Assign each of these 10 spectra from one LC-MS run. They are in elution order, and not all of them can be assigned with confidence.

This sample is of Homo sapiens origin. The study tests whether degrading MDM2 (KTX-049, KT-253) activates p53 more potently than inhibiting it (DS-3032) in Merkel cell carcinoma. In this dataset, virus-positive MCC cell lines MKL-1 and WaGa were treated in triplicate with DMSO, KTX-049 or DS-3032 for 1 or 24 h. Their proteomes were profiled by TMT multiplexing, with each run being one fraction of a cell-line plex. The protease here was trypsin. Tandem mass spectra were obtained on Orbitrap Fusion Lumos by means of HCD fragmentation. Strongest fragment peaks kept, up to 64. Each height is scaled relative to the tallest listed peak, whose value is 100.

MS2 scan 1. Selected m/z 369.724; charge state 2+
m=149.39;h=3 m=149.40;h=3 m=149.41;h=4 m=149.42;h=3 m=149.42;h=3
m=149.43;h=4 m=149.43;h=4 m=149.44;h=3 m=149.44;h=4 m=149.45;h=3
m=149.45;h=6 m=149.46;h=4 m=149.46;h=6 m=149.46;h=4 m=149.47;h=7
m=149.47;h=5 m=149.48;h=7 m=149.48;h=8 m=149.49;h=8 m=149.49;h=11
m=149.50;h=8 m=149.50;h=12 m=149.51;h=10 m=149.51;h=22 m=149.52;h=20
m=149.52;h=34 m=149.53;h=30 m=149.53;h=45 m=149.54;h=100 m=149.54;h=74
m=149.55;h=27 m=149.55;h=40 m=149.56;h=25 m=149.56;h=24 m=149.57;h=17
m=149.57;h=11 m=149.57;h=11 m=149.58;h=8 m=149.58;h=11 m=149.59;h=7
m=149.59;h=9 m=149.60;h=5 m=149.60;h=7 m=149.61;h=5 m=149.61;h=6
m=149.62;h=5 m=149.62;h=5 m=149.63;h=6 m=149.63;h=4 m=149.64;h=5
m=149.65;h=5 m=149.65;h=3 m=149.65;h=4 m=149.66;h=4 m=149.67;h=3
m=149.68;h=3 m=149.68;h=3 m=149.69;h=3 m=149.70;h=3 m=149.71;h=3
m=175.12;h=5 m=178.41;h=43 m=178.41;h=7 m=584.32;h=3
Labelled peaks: no assignments
Possible peptides: no peptide assigned

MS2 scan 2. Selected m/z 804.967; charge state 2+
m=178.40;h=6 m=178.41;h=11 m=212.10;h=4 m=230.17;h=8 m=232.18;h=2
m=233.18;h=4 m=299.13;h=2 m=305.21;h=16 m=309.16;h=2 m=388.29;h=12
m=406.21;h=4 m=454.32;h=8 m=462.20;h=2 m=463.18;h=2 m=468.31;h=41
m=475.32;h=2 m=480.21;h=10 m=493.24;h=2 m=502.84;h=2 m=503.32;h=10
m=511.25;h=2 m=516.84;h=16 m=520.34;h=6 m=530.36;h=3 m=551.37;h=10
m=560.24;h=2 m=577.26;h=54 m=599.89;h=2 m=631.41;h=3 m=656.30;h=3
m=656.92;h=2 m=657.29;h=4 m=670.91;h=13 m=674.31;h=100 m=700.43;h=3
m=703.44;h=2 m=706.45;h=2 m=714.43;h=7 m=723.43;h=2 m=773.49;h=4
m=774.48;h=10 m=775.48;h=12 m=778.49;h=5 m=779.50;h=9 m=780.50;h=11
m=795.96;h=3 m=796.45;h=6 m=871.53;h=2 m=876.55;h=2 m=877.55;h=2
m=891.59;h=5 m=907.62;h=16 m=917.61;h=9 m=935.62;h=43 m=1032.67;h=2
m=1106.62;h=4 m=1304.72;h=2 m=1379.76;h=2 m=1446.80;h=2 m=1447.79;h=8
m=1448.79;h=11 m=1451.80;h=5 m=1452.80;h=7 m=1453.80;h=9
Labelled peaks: no assignments
Possible peptides: unassigned

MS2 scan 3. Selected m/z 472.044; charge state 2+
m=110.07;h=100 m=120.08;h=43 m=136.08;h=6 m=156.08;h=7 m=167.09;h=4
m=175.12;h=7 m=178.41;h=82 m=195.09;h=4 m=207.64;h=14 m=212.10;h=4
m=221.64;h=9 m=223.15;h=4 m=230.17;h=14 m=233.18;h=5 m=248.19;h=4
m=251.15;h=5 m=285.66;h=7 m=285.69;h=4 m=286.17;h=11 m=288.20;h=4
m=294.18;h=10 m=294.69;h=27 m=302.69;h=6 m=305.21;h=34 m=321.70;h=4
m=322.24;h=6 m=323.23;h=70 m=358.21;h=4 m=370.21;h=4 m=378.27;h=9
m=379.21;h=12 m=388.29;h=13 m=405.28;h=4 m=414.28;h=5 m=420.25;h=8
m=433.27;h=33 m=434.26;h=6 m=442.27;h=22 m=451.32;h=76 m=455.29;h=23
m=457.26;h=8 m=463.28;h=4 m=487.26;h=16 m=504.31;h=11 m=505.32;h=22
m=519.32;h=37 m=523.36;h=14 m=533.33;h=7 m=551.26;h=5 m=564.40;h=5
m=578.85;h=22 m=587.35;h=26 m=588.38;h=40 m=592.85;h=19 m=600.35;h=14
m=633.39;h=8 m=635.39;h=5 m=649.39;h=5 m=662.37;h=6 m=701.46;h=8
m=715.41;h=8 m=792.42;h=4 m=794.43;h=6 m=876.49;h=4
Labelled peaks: no assignments
Possible peptides: unknown

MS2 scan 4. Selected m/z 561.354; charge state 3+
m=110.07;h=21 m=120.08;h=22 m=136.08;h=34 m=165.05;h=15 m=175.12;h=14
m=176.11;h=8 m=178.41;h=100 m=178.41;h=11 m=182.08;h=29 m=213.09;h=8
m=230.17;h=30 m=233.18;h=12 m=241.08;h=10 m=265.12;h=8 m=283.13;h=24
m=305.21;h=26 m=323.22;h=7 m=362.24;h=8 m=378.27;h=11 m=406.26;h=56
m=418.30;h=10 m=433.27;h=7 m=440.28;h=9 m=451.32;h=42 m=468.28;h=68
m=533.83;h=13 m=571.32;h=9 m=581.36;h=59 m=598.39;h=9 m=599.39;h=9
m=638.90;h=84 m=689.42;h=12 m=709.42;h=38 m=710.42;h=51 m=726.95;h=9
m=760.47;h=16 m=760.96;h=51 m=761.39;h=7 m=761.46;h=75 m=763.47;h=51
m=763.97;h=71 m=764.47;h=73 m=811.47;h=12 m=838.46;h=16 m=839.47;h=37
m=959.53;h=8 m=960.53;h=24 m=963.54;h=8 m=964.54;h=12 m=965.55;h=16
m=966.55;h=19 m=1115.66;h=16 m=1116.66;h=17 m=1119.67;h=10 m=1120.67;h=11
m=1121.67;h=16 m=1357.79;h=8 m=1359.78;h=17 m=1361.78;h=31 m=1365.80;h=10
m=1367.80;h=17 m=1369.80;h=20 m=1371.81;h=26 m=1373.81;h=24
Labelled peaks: no assignments
Possible peptides: unidentified

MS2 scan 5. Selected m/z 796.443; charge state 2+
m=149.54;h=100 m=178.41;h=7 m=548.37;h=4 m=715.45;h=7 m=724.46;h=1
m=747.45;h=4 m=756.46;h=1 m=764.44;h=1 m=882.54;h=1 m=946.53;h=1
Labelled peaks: no assignments
Possible peptides: no confident match

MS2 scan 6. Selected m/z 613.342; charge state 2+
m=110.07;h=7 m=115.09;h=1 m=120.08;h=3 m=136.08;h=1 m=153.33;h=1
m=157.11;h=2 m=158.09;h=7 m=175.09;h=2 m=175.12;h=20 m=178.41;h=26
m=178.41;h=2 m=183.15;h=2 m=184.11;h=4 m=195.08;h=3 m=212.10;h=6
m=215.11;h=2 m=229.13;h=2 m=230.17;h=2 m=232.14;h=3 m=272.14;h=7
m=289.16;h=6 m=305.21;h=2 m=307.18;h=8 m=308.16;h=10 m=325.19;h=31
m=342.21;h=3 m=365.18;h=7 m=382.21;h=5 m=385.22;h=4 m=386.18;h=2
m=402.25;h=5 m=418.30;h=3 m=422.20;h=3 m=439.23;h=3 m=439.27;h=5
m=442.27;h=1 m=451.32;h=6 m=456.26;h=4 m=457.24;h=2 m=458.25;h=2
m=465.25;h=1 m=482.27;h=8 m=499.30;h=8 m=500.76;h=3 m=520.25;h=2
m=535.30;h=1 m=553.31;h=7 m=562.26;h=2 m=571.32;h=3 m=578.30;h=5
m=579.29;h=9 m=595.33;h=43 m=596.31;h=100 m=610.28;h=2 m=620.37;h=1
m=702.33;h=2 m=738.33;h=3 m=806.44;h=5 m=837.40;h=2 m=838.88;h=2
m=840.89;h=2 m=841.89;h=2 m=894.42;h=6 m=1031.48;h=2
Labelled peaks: no assignments
Possible peptides: no reliable match

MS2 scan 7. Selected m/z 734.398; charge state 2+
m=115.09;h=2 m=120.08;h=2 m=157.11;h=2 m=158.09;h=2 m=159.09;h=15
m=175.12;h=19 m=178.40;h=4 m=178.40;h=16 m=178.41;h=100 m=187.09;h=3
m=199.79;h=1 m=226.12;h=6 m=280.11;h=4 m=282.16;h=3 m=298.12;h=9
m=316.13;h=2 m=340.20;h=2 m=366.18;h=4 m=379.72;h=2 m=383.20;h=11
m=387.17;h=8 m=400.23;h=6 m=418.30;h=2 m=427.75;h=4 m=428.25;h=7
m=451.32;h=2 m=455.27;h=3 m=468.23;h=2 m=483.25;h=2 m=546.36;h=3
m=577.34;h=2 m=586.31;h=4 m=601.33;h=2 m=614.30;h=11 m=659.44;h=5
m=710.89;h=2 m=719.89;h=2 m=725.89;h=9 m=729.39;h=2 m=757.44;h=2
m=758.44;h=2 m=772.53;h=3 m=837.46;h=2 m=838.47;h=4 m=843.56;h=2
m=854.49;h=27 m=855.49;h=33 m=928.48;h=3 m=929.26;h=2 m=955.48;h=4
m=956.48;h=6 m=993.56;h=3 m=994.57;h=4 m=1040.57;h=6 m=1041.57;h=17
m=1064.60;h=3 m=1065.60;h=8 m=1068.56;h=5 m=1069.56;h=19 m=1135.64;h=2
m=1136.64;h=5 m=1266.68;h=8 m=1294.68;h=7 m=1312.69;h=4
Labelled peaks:
- 120.08: imm. F
- 157.11: y1-H2O+
- 158.09: y1-NH3+
- 159.09: imm. W
- 175.12: y1+
- 298.12: b2-H2O+
- 316.13: b2+
- 383.20: y3-NH3+
- 387.17: b3+
- 400.23: y3+
- 427.75: y7++
- 455.27: int. PPFL
- 586.31: a5+
- 614.30: b5+
- 757.44: y6+
- 837.46: y7-NH3+
- 854.49: y7+
- 955.48: b8+
- 993.56: y8-NH3+
- 1040.57: a9+
- 1064.60: y9-NH3+
- 1068.56: b9+
- 1135.64: y10-NH3+
Possible peptides:
#1 [+42.0106]-SWAARPPFLPQR (prob. 95%)
Order not fixed by the main ion series: S1-W2, A4-R5, P7-F8, P10-Q11

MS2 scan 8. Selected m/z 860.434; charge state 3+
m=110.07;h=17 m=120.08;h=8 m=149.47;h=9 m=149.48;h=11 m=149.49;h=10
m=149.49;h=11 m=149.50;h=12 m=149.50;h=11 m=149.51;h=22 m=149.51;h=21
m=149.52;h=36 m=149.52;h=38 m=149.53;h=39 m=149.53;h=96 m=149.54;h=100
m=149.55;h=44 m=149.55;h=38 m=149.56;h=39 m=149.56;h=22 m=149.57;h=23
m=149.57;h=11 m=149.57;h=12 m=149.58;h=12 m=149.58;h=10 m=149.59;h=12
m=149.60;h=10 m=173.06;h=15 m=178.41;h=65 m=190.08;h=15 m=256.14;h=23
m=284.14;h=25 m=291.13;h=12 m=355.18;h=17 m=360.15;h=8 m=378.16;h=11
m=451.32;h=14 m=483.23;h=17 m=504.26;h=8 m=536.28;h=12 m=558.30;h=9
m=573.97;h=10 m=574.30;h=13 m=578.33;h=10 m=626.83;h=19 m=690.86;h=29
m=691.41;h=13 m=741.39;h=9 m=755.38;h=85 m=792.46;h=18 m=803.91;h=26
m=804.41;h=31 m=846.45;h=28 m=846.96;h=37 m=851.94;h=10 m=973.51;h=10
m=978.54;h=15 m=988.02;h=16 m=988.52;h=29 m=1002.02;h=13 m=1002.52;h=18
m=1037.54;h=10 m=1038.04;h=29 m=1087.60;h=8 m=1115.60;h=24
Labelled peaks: no assignments
Possible peptides: no peptide assigned

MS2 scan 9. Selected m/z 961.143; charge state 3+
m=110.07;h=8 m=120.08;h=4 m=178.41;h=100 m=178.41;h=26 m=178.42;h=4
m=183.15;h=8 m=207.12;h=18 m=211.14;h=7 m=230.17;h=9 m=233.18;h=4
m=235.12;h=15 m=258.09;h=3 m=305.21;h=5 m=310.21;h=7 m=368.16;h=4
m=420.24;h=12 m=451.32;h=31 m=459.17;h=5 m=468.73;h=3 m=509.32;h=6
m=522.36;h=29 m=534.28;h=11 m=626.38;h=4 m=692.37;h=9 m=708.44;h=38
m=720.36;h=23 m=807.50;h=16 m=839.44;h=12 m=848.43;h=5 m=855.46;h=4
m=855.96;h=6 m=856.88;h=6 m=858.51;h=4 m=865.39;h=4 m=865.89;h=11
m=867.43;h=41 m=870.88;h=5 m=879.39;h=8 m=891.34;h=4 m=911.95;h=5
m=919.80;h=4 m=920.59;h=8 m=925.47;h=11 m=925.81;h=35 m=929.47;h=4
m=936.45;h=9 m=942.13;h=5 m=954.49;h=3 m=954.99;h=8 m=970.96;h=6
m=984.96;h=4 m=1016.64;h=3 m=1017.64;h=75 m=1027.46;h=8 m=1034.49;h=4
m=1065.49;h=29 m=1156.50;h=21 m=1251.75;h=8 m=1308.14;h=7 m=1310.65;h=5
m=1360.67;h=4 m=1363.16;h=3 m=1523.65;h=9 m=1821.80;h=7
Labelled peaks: no assignments
Possible peptides: none found

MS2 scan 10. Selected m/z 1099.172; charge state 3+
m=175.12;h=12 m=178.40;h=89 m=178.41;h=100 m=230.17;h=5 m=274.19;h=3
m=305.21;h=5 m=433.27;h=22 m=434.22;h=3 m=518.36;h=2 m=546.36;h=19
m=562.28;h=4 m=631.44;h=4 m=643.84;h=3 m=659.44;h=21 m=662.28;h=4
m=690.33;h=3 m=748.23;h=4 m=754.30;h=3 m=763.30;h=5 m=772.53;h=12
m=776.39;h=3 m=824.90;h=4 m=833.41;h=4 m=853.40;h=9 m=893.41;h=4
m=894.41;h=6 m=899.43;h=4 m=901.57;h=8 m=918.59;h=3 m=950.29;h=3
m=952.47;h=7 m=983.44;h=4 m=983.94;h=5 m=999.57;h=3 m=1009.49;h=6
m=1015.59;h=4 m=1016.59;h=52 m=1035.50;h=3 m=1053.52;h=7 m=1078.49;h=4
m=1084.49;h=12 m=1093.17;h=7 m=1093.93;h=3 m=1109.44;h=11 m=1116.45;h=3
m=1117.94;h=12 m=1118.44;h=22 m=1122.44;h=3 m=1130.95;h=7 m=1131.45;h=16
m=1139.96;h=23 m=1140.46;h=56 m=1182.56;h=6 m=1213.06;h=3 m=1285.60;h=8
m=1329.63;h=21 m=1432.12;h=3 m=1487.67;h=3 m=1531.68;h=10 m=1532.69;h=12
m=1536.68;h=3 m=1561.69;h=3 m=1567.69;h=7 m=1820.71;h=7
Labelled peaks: no assignments
Possible peptides: not identified